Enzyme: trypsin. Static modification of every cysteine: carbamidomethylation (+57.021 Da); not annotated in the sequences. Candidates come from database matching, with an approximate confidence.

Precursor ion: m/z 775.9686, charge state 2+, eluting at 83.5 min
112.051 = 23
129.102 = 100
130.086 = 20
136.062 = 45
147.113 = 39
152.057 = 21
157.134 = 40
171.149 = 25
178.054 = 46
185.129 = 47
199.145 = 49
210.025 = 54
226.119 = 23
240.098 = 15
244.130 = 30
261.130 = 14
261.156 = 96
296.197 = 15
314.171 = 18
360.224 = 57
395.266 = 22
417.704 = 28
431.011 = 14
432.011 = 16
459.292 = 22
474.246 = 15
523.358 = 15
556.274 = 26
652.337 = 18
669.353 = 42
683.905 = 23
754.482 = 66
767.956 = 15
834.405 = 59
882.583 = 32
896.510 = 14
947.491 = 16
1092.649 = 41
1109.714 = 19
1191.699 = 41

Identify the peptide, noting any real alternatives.
ALEQNLKPVVVVNK (99%)

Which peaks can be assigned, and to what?
129.102 y1-H2O+; 261.156 y2+; 754.482 y7+; 360.224 y3+; 199.145 int VV; 185.129 b2+; 669.353 b6+; 1191.699 b11+; 1092.649 b10+; 157.134 a2+; 147.113 y1+; 882.583 y8+; 244.130 y2-NH3+; 556.274 b5+; 171.149 int VV-CO; 683.905 y12++; 395.266 int PVVV; 459.292 y4+; 130.086 y1-NH3+; 1109.714 y10+; 314.171 b3+; 652.337 b6-NH3+; 296.197 int PVV

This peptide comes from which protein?
Large ribosomal subunit assembly factor BipA (typA, A0A6A9GV69), residues 119 to 132; the same sequence is also encoded elsewhere (other genes: 4).

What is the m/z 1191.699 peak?
m/z: 1191.699 | Ion: b11+ | Description: the first 11 residues (ALEQNLKPVVV), charge 1+

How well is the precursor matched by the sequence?
Calculation gives m/z 775.9669, hence an error of +2.2 ppm.